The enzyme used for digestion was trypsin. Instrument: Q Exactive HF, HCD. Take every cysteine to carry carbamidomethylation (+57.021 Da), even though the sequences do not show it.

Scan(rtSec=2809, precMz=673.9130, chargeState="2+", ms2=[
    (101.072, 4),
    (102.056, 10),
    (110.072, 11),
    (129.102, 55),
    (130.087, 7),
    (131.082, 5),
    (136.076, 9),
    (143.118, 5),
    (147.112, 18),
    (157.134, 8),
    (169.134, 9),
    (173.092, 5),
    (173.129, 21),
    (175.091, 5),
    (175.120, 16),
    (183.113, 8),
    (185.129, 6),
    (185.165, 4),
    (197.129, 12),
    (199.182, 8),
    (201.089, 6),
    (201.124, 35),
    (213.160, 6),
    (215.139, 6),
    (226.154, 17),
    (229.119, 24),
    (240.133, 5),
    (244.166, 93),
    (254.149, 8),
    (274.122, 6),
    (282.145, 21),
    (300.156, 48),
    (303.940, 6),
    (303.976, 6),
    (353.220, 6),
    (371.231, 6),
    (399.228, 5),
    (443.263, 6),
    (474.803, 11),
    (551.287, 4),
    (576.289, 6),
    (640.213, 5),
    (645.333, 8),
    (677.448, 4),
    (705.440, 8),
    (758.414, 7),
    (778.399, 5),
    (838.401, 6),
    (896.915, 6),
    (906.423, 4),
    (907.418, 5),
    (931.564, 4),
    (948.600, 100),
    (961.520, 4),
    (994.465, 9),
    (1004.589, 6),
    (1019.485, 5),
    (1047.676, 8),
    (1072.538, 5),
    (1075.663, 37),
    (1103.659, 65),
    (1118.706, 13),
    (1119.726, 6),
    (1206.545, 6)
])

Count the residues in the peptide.
13 residues long.

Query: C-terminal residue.
Lysine, K.

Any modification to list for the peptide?
Negative.

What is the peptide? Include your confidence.
EVAVPVRVPGVPK
Confidence: confident, 99%

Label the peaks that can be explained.
y1 at 147.112, y2 at 244.166, y9 at 948.600, y9^2+ at 474.803, y10 at 1047.676, y11 at 1118.706, b2 at 229.119, b3 at 300.156, b4 at 399.228, b10 at 1004.589, b11 at 1103.659, y1-H2O at 129.102, y1-NH3 at 130.087, y2-H2O at 226.154, b3-H2O at 282.145, a1 at 102.056, a2 at 201.124, a4 at 371.231, a11 at 1075.663, internal-VP-CO at 169.134, internal-VP at 197.129, internal-VPG at 254.149, internal-VPGV at 353.220

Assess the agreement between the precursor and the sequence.
Referenced to the computed m/z of 673.9114, the error is +2.4 ppm.